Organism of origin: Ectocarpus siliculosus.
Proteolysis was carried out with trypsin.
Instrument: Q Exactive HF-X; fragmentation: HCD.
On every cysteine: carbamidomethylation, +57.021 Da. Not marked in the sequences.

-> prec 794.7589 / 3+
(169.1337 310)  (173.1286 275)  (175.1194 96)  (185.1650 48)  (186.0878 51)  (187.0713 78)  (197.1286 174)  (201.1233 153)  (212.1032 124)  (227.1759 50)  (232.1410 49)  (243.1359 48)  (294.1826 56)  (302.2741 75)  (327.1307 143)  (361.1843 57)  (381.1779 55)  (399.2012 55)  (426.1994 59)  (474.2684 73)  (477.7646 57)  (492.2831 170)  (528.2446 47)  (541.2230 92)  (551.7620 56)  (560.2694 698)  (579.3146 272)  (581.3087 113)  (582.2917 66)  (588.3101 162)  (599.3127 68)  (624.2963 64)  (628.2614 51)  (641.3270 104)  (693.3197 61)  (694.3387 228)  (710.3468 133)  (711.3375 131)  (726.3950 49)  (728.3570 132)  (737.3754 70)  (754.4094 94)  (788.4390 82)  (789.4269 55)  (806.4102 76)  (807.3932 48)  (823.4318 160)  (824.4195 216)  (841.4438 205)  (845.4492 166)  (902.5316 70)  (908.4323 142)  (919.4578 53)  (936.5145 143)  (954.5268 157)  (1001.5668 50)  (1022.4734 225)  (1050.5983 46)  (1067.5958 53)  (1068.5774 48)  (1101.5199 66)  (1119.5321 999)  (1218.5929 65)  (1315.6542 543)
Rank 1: SIANNVEIIIPVPNDVDSPTFK
Estimated confidence: high
Modified residues: none
Molecular formula: C107H172N26O35
Theoretical neutral mass: 2381.2478 Da
Cleavages seen: 14 of 21
Protein: Clathrin assembly complex, medium subunit (APM4, D7FLA6)
Protein positions: 305-326
Species: Ectocarpus siliculosus
Observed mass: 2381.255 Da
Residues whose order the peaks leave open: S1-I2, A3-V6, D15-V16, P19-T20, F21-K22
Ion assignments:
| m/z | ion |
|---|---|
| 294.1826 | y2 |
| 492.2831 | y4 |
| 579.3146 | y5 |
| 694.3387 | y6 |
| 908.4323 | y8 |
| 1022.4734 | y9 |
| 1119.5321 | y10 |
| 560.2694 | y10^2 |
| 1218.5929 | y11 |
| 1315.6542 | y12 |
| 201.1233 | b2 |
| 599.3127 | b6 |
| 728.3570 | b7 |
| 841.4438 | b8 |
| 954.5268 | b9 |
| 1067.5958 | b10 |
| 474.2684 | y4-H2O |
| 1101.5199 | y10-H2O |
| 551.7620 | y10-NH3^2 |
| 581.3087 | b6-H2O |
| 582.2917 | b6-NH3 |
| 710.3468 | b7-H2O |
| 711.3375 | b7-NH3 |
| 823.4318 | b8-H2O |
| 824.4195 | b8-NH3 |
| 936.5145 | b9-H2O |
| 1050.5983 | b10-NH3 |
| 173.1286 | a2 |
| 169.1337 | int PV-CO |
| 186.0878 | int AN |
| 197.1286 | int PV |
| 212.1032 | int PN |
| 227.1759 | int II |
| 243.1359 | int EI |
| 327.1307 | int PND |
| 399.2012 | int ANNV |
| 426.1994 | int VPND |
| 541.2230 | int PNDVD |
| 628.2614 | int PNDVDS |